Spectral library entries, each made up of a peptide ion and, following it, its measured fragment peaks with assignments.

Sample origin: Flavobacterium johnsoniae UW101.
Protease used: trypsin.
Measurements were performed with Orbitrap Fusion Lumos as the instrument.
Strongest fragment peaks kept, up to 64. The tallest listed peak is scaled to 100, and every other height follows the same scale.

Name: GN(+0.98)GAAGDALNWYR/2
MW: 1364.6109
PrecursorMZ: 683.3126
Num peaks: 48
120.08 13
129.07 7 GA internal
129.10 13
143.08 6 AA internal
145.06 10 a2
147.11 13
152.83 8
159.09 7 imm(W)
167.63 6
173.06 14 b2
175.12 20 y1
178.21 8
185.06 9
196.53 7
200.14 11
216.10 7
230.08 10 b3
235.40 7
255.11 21
256.09 27
256.95 7
269.13 8
272.55 7
273.12 27 a4
283.10 20 b4-18
301.11 14 b4
315.84 9
338.18 10 y2
344.16 13
346.81 9
395.34 9
405.03 8
524.26 13 y3
633.54 8
638.31 21 y4
643.52 8
721.36 9
751.39 32 y5
822.43 58 y6
922.64 9
937.46 31 y7
994.48 98 y8
1065.51 100 y9
1079.26 9
1080.15 9
1136.55 15 y10
1139.54 10
1193.57 15 y11
Assignment confidence: probable

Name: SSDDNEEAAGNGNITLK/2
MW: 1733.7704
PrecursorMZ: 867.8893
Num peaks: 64
143.41 5
143.91 5
147.07 5
147.08 9 a2
147.11 20 y1
148.49 5
157.06 12 b2-18
175.07 21 b2
178.22 6
187.14 6
195.44 5
212.07 5
244.09 10 NE internal
248.35 6
259.09 6 EE internal
260.20 18 y2
261.46 6
272.09 15 b3-18
293.35 6
299.43 6
345.10 10 DDN internal
361.24 61 y3
369.10 9
373.14 10 NEE internal
387.12 10 b4-18
405.12 12 b4
439.11 7
440.42 6
456.14 11
471.14 6
474.15 17 DDNE internal
474.33 16 y4
484.13 17
502.14 22 b5-17
585.72 7
588.37 8 y5
595.16 12
603.19 9
611.28 8
613.17 21
630.20 8 b6-18
631.19 24 b6-17
645.39 24 y6
648.21 16 b6
654.32 7
655.18 8
741.24 8
742.22 10
759.43 17 y7
799.43 8 y8-17
810.45 8
816.46 94 y8
870.47 11 y9-17
887.49 92 y9
941.51 9 y10-17
958.53 100 y10
1069.56 14 y11-18
1087.57 76 y11
1198.60 10 y12-18
1216.62 16 y12
1330.66 16 y13
1608.33 7
1647.99 7
1670.15 8
Assignment confidence: confident